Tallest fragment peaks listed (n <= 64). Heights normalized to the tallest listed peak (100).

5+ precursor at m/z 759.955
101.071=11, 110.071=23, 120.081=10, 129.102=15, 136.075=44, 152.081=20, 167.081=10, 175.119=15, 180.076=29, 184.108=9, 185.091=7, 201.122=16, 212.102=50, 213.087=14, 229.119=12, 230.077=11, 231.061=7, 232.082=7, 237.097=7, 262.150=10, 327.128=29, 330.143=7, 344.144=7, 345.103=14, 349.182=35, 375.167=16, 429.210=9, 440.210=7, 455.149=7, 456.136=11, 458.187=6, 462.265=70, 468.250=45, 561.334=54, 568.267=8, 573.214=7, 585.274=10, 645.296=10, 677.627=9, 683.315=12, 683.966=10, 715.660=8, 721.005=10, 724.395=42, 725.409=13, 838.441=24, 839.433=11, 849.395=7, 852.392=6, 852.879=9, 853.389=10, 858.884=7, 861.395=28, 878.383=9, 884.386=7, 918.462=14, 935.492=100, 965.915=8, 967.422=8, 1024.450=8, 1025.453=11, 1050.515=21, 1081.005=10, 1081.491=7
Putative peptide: [+42.0106]-HGGYKPSDEHKTDLNPDNLQGGDDLDPNYVLSSR - 99%
Modifications: acetylation on the N-terminus | Elemental formula: C161H243N47O60 | Theoretical neutral mass: 3794.7408 Da | Share of listed intensity explained: 81% | Protein's organism: Homo sapiens | Observed mass: 3794.739 Da | Residues whose order the peaks leave open: G3-K5, P6-D8, E9-N15, P16-D17, Q20-D24
Ion assignments:
* 101.071 = imm Q
* 110.071 = imm H
* 136.075 = imm Y
* 152.081 = a1
* 167.081 = internal PS-18
* 175.119 = y1
* 180.076 = b1
* 184.108 = internal NP-28
* 185.091 = internal PS
* 201.122 = internal LS
* 212.102 = internal NP
* 213.087 = internal PD
* 229.119 = internal DL
* 230.077 = internal DN
* 231.061 = internal DD
* 237.097 = b2
* 262.150 = y2
* 327.128 = internal NPD
* 344.144 = internal DDL
* 345.103 = internal GGDD
* 349.182 = y3
* 375.167 = internal PNY
* 440.210 = internal DLNP
* 462.265 = y4
* 468.250 = y8^2
* 561.334 = y5
* 568.267 = internal PDNLQ
* 585.274 = b5
* 645.296 = b17^3
* 721.005 = b19^3
* 724.395 = y6
* 838.441 = y7
* 852.392 = b15-18^2
* 852.879 = b15-17^2
* 861.395 = b15^2
* 878.383 = b24^3
* 884.386 = b8
* 918.462 = y8-17
* 935.492 = y8
* 1024.450 = b18^2
* 1050.515 = y9
* 1081.005 = b19^2

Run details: Biological source: Homo sapiens. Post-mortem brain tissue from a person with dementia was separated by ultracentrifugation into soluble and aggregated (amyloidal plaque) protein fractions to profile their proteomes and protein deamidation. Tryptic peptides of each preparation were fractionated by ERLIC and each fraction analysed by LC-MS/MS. Sample details: run type: fraction series; material: post-mortem brain tissue; clinical group: dementia; fraction: ERLIC fraction 12. The peptides come from proteins digested with trypsin. Fragmentation method: HCD.